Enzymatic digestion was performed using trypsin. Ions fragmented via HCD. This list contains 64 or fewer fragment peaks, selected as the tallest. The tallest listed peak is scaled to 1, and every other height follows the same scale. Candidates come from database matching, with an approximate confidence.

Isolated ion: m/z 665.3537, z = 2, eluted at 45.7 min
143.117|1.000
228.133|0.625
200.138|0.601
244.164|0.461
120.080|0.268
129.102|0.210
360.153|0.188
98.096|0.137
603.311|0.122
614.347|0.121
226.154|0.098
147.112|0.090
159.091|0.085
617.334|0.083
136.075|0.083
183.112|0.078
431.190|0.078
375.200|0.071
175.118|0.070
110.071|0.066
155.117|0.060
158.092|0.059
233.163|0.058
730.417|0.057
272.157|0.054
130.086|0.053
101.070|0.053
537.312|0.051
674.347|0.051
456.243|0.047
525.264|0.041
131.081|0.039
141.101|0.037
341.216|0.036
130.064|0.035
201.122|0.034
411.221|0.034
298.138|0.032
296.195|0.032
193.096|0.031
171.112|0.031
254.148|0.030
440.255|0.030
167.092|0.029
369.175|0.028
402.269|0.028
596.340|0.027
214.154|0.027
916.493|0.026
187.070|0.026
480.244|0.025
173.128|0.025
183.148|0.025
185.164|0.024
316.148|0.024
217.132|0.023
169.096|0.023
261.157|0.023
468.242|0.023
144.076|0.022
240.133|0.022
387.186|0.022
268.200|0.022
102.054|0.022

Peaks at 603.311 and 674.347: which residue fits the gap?
Gap of 71.036 observed, consistent with residue mass 71.037 for alanine (A).

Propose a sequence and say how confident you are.
[+57.0215]-LGLDSLAPFDPK
Posterior probability: 0.90
Close rivals: none

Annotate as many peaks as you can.
imm(F) 120.080; y1-H2O 129.102; y1-NH3 130.086; int AP-CO 141.101; a1 143.117; y1 147.112; int AP 169.096; b1 171.112; int SL-CO 173.128; int SL-H2O 183.112; a2 200.138; int SL 201.122; y2-H2O 226.154; b2 228.133; y2 244.164; int SLA-H2O 254.148; int SLA 272.157; int LDS-H2O 298.138; int LDS 316.148; b3 341.216; int PFD 360.153; int DSLA 387.186; int APFD 431.190; b4 456.243; b5-H2O 525.264; y5 603.311; y6 674.347